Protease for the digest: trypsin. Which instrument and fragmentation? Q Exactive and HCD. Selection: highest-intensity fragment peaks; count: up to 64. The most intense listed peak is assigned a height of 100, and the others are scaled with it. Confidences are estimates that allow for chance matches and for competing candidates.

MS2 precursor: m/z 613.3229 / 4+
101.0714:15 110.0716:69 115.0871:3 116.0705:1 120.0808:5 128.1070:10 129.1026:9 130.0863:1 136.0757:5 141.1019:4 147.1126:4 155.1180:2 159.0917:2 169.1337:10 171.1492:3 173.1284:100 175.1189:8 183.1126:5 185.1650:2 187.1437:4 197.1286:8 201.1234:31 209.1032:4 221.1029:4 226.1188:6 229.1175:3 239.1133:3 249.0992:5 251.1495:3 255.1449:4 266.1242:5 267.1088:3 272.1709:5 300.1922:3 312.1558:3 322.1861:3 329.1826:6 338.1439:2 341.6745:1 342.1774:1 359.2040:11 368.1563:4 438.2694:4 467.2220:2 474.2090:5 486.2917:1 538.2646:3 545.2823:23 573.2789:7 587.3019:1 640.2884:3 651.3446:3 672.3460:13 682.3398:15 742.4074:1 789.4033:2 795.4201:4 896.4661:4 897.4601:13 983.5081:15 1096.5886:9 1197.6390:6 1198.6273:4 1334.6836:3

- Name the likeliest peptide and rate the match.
    TVVTEHALHQHTISTLHWSPR (99%)

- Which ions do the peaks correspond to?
  175.1189 is y1, 272.1709 is y2, 359.2040 is y3, 545.2823 is y4, 682.3398 is y5, 341.6745 is y5²⁺, 795.4201 is y6, 896.4661 is y7, 983.5081 is y8, 1096.5886 is y9, 1197.6390 is y10, 1334.6836 is y11, 201.1234 is b2, 300.1922 is b3, 255.1449 is y2-NH3, 342.1774 is y3-NH3, 183.1126 is b2-H2O, 173.1284 is a2, 209.1032 is int HA, 221.1029 is int HT-H2O, 239.1133 is int HT, 249.0992 is int EH-H2O, 251.1495 is int LH, 266.1242 is int HQ, 267.1088 is int EH, 322.1861 is int HAL, 338.1439 is int EHA, 368.1563 is int TEH, 467.2220 is int VTEH, 101.0714 is imm(Q), 110.0716 is imm(H), 159.0917 is imm(W)

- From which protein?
  Gem-associated protein 5 (GEMIN5, Q8TEQ6), residues 100 to 120.

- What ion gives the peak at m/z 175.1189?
  The peak at m/z 175.1189 belongs to y1, i.e. the last residue (R), charge 1+.